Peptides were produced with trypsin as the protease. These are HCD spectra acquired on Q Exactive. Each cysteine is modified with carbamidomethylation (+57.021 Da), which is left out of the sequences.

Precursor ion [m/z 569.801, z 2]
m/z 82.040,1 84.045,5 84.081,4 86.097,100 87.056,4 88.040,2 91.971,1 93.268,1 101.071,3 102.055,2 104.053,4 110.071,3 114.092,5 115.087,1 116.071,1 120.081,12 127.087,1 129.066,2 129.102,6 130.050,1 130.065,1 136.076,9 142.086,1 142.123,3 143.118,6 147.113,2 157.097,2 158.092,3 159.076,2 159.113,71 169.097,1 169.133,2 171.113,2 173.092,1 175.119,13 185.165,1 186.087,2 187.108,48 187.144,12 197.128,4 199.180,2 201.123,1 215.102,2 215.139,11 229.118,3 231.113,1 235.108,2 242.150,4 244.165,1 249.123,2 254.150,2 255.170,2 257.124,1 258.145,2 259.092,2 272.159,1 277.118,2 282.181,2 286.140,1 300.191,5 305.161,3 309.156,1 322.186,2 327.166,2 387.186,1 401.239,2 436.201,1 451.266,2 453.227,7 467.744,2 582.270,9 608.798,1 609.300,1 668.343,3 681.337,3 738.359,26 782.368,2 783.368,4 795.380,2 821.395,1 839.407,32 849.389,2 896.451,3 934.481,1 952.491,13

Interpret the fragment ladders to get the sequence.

The 2+ precursor ion, m/z 569.801, has neutral mass 1137.587 Da.

y series from the C-terminal end, starting value H2O + H+ (19.018):
y1 175.119: +156.101 = R
y2 322.186: +147.067 = F
y3 453.227: +131.041 = M
y4 582.270: +129.043 = E
y5 681.337: +99.067 = V
y6 738.359: +57.022 = G
y7 839.407: +101.048 = T
y8 952.491: +113.084 = L/I
Going from the last y ion to the whole peptide (MH+): 186.10 = a gap, perhaps S + V

The b-ion series, read from the N-terminus, with a start of 1.007 (one proton):
b2 187.108: +186.101 = a gap, perhaps S + V
b3 300.191: +113.083 = L/I
b4 401.239: +101.048 = T

Reading, N- to C-terminus: <186.101>LTGVEMFR (unresolved stretches are given as masses). L = Leu or Ile.

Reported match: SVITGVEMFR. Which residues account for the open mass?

Gap 186.101 -> SV (186.100)
Peptide mass: 1137.585 Da (calculated).

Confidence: very high
Assigned peaks: {"84.045": "immonium E-H2O", "86.097": "immonium L/I", "102.055": "immonium E", "104.053": "immonium M", "120.081": "immonium F", "129.102": "int. GV-CO", "157.097": "int. GV", "158.092": "y1-NH3", "159.076": "int. TG", "159.113": "a2", "169.097": "b2-H2O", "175.119": "y1", "187.108": "b2", "187.144": "int. IT-CO", "197.128": "int. IT-H2O", "201.123": "int. VE-CO", "215.139": "int. IT", "229.118": "int. VE", "254.150": "int. ITG-H2O", "258.145": "int. TGV", "272.159": "int. ITG", "282.181": "b3-H2O", "286.140": "int. GVE", "300.191": "b3", "305.161": "y2-NH3", "322.186": "y2", "387.186": "int. TGVE", "401.239": "b4", "436.201": "y3-NH3", "453.227": "y3", "467.744": "y8-H2O++", "582.270": "y4", "681.337": "y5", "738.359": "y6", "821.395": "y7-H2O", "839.407": "y7", "934.481": "y8-H2O", "952.491": "y8"}